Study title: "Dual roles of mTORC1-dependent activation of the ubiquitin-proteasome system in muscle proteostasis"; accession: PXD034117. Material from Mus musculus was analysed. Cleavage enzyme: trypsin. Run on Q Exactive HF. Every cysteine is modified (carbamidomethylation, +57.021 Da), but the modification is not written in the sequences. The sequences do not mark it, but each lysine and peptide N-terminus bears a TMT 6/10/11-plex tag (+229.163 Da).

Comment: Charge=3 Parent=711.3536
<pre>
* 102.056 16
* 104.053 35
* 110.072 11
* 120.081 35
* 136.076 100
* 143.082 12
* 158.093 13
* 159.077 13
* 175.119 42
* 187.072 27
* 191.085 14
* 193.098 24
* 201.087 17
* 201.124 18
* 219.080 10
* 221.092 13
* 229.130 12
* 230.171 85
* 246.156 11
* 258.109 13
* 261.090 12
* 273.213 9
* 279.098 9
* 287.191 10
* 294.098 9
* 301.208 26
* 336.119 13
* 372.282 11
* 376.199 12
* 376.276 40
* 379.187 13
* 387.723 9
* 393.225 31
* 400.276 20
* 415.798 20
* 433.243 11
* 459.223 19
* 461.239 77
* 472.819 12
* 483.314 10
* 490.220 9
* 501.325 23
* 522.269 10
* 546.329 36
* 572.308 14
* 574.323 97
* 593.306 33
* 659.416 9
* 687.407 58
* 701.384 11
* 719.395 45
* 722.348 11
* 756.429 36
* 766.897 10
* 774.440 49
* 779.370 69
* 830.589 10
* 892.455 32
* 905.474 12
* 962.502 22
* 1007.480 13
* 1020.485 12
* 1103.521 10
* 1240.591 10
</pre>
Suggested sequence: ACLISMGYDLGEAEFAR
Assignment confidence: 99%
Could also be: none
PTMs: only the fixed ones
Precursor error: +5.1 ppm
Cleavages seen: 16 of 16
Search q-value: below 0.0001
Species: Mus musculus
Measured neutral mass: 2131.039 Da
Order taken from the database: none
Fragment assignments:
<pre>
* 102.056 16 "imm E"
* 104.053 35 "imm M"
* 110.072 11 "unknown"
* 120.081 35 "imm F"
* 136.076 100 "imm Y"
* 143.082 12 "unknown"
* 158.093 13 "y1-NH3"
* 159.077 13 "internal GE-CO"
* 175.119 42 "y1"
* 187.072 27 "internal GE"
* 191.085 14 "internal SM-CO"
* 193.098 24 "internal GY-CO"
* 201.087 17 "internal EA"
* 201.124 18 "internal IS"
* 219.080 10 "internal SM"
* 221.092 13 "internal GY"
* 229.130 12 "y2-NH3"
* 230.171 85 "whole tag"
* 246.156 11 "y2"
* 258.109 13 "internal GEA"
* 261.090 12 "unknown"
* 273.213 9 "a1"
* 279.098 9 "internal YD"
* 287.191 10 "unknown"
* 294.098 9 "unknown"
* 301.208 26 "b1"
* 336.119 13 "internal GYD"
* 372.282 11 "unknown"
* 376.199 12 "y3-NH3"
* 376.276 40 "unknown"
* 379.187 13 "unknown"
* 387.723 9 "unknown"
* 393.225 31 "y3"
* 400.276 20 "unknown"
* 415.798 20 "unknown"
* 433.243 11 "a2"
* 459.223 19 "unknown"
* 461.239 77 "b2"
* 472.819 12 "unknown"
* 483.314 10 "unknown"
* 490.220 9 "unknown"
* 501.325 23 "unknown"
* 522.269 10 "y4"
* 546.329 36 "a3"
* 572.308 14 "unknown"
* 574.323 97 "b3"
* 593.306 33 "y5"
* 659.416 9 "a4"
* 687.407 58 "b4"
* 701.384 11 "unknown"
* 719.395 45 "unknown"
* 722.348 11 "y6"
* 756.429 36 "b5-H2O"
* 766.897 10 "unknown"
* 774.440 49 "b5"
* 779.370 69 "y7"
* 830.589 10 "unknown"
* 892.455 32 "y8"
* 905.474 12 "b6"
* 962.502 22 "b7"
* 1007.480 13 "y9"
* 1020.485 12 "unknown"
* 1103.521 10 "unknown"
* 1240.591 10 "b9"
</pre>